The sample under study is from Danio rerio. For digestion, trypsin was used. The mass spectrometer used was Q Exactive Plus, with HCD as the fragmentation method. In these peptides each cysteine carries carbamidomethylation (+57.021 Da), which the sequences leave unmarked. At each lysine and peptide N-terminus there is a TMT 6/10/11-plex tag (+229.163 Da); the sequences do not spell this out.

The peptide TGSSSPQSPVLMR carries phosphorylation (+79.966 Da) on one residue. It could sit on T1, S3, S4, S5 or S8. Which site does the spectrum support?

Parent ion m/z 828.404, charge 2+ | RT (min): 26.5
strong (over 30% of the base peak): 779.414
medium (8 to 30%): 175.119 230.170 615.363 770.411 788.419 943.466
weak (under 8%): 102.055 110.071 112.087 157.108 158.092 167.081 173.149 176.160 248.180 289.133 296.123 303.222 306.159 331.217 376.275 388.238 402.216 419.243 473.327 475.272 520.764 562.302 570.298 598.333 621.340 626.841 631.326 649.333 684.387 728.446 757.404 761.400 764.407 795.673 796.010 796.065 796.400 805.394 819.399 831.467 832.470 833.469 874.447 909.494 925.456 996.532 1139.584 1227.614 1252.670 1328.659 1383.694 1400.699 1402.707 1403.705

The modification lies on S8, hence TGSSSPQS(ph)PVLMR. The observation of b5 at 649.333 and b7 at 874.447 is consistent with S8 and inconsistent with S5. There is a fit between b4 at 562.302, b5 at 649.333 and b7 at 874.447 and S8, and none between b4 at 562.302, b5 at 649.333 and b7 at 874.447 and S4. S8 fits b4 at 562.302, b5 at 649.333 and b7 at 874.447; the alternative, S3, fails to.

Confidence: confident
Ion assignments: 779.414 = prec-H3PO4²⁺ | 615.363 = y5 | 943.466 = b8-H3PO4 | 230.170 = cleaved tag | 175.119 = y1 | 649.333 = b5 | 419.243 = y3 | 909.494 = y8-H3PO4 | 306.159 = y2 | 331.217 = b1 | 562.302 = b4 | 1227.614 = y12-H3PO4 | 819.399 = prec-H2O²⁺ | 874.447 = b7 | 621.340 = a5 | 475.272 = b3 | 402.216 = y3-NH3 | 112.087 = imm R-NH3 | 388.238 = b2 | 684.387 = y6-H3PO4 | 631.326 = b5-H2O | 1139.584 = b10-H3PO4 | 289.133 = y2-NH3 | 598.333 = y5-NH3 | 303.222 = a1 | 1252.670 = b11-H3PO4 | 996.532 = y9-H3PO4 | 158.092 = y1-NH3 | 157.108 = y1-H2O